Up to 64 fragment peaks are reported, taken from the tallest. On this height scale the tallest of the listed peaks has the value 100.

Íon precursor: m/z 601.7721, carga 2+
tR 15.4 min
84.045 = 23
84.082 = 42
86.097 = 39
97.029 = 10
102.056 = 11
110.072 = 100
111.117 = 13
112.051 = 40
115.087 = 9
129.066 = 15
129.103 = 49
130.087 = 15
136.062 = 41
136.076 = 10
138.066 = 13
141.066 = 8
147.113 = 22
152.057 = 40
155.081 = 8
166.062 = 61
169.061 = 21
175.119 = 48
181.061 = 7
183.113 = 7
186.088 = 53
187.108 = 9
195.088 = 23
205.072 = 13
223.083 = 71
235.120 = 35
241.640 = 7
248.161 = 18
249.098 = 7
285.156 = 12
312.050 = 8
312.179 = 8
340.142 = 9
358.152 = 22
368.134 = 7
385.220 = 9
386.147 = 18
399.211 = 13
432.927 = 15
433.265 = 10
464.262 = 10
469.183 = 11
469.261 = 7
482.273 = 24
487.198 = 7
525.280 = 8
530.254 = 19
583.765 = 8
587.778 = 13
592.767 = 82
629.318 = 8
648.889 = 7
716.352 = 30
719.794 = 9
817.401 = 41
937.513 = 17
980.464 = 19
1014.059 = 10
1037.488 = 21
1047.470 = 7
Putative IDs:
- [Formyl]-HGYTSVMSHR, probability 0.90
Modifications: formylation on the N-terminus
Chemical formula: C50H75N17O16S
Theoretical neutral mass: 1201.5298 Da
Error: -0.2 ppm
Backbone bonds with an ion: 9 of 9
Species: Caulobacter vibrioides
Residues the ladder does not order: none
Peak assignments: 175.12 [y1], 312.18 [y2], 399.21 [y3], 530.25 [y4], 629.32 [y5], 716.35 [y6], 817.40 [y7], 980.46 [y8], 1037.49 [y9], 166.06 [b1], 223.08 [b2], 386.15 [b3], 487.20 [b4], 205.07 [b2-H2O], 368.13 [b3-H2O], 469.18 [b4-H2O], 138.07 [a1], 195.09 [a2], 358.15 [a3], 592.77 [prec-H2O^2], 187.11 [int. SV], 110.07 [immonium H], 136.08 [immonium Y]

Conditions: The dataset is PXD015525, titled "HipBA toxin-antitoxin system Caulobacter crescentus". Taxon: Caulobacter vibrioides NA1000. The study examines three hipBA toxin-antitoxin modules in Caulobacter crescentus and their role in antibiotic persistence and phosphorylation of aminoacyl-tRNA synthetases. These runs are an initial phosphoproteome of unstressed wild-type NA1000 in exponential growth, analysed as strong cation exchange fractions enriched for phosphopeptides. Conditions of this sample: strain: NA1000; material: cells; genotype: wild type; time: exponential phase; medium: PYE; extract: SCX fraction, IMAC phosphopeptide enrichment. The enzyme used for digestion was trypsin. For these measurements the instrument was Q Exactive and fragmentation was done by HCD.